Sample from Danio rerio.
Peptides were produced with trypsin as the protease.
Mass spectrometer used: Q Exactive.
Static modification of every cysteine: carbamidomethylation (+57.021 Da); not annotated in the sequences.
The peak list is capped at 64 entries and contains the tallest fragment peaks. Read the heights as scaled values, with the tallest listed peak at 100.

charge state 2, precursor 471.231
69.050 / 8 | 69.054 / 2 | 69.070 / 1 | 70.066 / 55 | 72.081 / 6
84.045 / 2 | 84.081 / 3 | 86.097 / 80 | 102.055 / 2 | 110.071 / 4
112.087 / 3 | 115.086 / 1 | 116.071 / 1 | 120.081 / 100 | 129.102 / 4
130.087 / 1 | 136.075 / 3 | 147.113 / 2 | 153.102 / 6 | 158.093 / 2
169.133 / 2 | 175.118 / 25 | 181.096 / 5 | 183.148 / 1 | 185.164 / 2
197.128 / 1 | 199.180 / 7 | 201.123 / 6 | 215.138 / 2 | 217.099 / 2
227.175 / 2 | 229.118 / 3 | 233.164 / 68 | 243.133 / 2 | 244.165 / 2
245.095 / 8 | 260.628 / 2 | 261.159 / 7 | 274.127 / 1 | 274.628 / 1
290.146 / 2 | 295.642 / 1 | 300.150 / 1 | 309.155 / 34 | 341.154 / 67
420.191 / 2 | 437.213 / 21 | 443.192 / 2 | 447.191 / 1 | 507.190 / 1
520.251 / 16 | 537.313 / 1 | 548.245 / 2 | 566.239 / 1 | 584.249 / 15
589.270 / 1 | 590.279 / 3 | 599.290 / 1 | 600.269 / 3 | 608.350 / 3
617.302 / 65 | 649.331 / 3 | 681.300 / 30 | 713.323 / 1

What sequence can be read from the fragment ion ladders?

The precursor appears at m/z 471.231 with charge 2+; its neutral mass is 940.447 Da.

y series, reading in from the C-terminus, initial value water plus a proton (19.018):
y1 175.118: +156.100 = R
y2 290.146: +115.028 = D
y3 437.213: +147.067 = F
y4 584.249: +147.036 = M(+15.99)
y5 681.300: +97.051 = P
Step from the last y ion to MH+: 260.15 = perhaps F + L/I (order unknown)

Combined: (260.15 Da)PM[Oxidation]FDR. These steps give only the mass of each gap.

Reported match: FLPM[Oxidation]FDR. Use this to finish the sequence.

The gap of 260.15 is FL, calculated 260.152.
The peptide's calculated mass is 940.448 Da.

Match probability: 99%
Peak annotations:
ion	m/z
imm(F)	120.08
imm(L/I)	86.10
a2	233.16
y5++	341.15
y5-CH4SO	617.30
imm(P)	70.07
y5-CH4SO++	309.16
y5	681.30
y1	175.12
y3	437.21
y4-CH4SO	520.25
y4	584.25
internal-PM[Oxidation]	245.10
b2	261.16
imm(R-NH3)	112.09
y2	290.15
y1-NH3	158.09
y3-NH3	420.19
internal-PM[Oxidation]-CO	217.10
y4-H2O	566.24
internal-PM[Oxidation]FD	507.19